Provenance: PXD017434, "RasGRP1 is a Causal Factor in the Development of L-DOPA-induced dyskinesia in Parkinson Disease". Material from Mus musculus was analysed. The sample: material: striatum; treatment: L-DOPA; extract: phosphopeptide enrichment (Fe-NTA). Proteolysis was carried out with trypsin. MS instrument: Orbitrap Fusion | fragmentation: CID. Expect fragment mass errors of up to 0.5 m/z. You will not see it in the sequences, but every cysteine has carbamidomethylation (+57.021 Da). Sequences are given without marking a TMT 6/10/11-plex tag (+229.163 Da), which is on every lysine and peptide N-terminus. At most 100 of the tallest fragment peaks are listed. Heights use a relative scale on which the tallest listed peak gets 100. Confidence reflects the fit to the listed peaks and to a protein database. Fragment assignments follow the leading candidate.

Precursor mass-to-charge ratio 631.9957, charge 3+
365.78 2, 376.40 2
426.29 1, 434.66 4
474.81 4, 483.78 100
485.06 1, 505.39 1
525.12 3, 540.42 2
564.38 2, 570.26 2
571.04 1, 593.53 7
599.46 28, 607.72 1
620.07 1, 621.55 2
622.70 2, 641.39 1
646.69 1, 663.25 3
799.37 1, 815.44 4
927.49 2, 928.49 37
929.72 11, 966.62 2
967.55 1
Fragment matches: y1 at 376.40; y6 2+ at 483.78; y7 2+ at 540.42; b5 at 815.44; b6 at 928.49; y6-H2O 2+ at 474.81; y10-H3PO4 2+ at 663.25; prec-H3PO4 3+ at 599.46
ID: QNDVEIPS(+79.97)PTQK (fair); alternatively QNDVEIPSPT(+79.97)QK (speculative)
Organism: Mus musculus
Measured neutral mass: 1892.965 Da